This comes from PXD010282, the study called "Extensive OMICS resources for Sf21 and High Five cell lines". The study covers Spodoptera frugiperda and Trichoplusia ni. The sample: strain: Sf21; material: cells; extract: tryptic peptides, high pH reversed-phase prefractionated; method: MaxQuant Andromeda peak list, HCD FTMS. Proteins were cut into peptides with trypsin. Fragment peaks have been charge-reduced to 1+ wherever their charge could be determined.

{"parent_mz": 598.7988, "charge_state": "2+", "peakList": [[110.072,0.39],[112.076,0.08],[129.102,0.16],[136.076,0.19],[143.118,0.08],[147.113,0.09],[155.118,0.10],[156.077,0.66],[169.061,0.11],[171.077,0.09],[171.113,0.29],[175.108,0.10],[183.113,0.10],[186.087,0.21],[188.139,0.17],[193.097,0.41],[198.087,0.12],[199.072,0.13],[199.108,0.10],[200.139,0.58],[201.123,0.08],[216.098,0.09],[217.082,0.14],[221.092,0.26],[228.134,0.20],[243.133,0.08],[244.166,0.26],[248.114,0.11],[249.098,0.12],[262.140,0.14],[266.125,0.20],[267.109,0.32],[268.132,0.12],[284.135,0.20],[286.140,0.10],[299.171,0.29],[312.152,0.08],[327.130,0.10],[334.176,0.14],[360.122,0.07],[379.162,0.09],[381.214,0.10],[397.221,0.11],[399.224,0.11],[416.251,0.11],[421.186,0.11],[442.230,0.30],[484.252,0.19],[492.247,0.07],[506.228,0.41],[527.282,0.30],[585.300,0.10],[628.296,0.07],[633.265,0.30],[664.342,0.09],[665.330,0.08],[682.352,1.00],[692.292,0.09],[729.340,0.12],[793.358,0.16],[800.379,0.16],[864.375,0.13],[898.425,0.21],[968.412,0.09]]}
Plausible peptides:
#1 LGQSEPTSLQH (confident)
Formula: C50H81N15O19
Theoretical neutral mass: 1195.5833 Da
Error: -0.2 ppm
Bonds covered: 8 of 10
Residues whose order the peaks leave open: L1-G2, S4-E5
Peak labels: y(1) = 156.077, y(2) = 284.135, y(3) = 397.221, y(4) = 484.252, y(5) = 585.300, y(6) = 682.352, y(8) = 898.425, b(2) = 171.113, b(3) = 299.171, b(8) = 800.379, y(2)-H2O = 266.125, y(2)-NH3 = 267.109, y(6)-H2O = 664.342, y(6)-NH3 = 665.330, a(2) = 143.118, int PTS = 286.140, int PTSL = 399.224, int PTSLQ = 527.282, H immonium = 110.072